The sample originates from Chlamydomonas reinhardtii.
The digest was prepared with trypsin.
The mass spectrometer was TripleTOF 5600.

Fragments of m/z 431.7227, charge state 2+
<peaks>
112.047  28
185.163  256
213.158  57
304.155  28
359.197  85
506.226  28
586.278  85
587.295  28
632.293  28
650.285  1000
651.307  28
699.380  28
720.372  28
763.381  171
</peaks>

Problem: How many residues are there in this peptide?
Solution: The peptide has 8 residues.

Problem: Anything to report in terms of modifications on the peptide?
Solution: Yes: oxidation on M5.

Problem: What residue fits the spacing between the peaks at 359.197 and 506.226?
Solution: Spacing 147.029 -> methionine (M) with oxidation, residue mass 147.035.

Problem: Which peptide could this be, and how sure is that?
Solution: VLGSM(ox)PDK (90%)

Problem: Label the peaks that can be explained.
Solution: 359.197 = y3, 506.226 = y4, 650.285 = y6, 213.158 = b2, 185.163 = a2

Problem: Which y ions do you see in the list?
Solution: y3, y4 and y6.

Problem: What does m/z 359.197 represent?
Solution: The ion y3 accounts for m/z 359.197: the last 3 residues (PDK), charge 1+.

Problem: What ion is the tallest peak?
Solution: The peak at m/z 650.285 is assigned to y6, which represents the last 6 residues (GSMPDK), charge 1+.